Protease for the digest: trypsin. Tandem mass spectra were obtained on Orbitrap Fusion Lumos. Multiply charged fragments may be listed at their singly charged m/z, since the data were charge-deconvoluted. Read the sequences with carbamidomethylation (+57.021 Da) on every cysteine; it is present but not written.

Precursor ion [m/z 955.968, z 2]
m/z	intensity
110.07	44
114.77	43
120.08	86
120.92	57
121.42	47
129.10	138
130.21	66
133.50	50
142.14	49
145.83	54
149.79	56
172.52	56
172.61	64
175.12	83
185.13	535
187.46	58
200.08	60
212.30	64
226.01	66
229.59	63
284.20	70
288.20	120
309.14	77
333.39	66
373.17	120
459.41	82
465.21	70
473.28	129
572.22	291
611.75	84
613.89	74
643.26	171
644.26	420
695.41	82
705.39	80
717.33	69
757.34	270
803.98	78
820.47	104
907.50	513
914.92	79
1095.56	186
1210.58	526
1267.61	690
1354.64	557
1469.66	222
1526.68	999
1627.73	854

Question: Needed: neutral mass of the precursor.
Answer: A neutral mass of 1909.921 Da follows from (m/z − 1.00728) × 2.

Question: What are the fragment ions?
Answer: {"175.12": "y1", "288.20": "y2", "473.28": "y4", "820.47": "y7", "907.50": "y8", "1095.56": "y10", "1210.58": "y11", "1267.61": "y12", "1354.64": "y13", "1469.66": "y14", "1526.68": "y15", "1627.73": "y16", "185.13": "b2", "284.20": "b3", "373.17": "internal VTGD", "120.08": "immonium F"}

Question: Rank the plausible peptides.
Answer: IAVTGDSGN[Deamidated]GMSSFINALR
Probability correct: 0.99

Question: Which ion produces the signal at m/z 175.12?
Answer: The ion observed at m/z 175.12 is y1. It represents the last residue (R), charge 1+.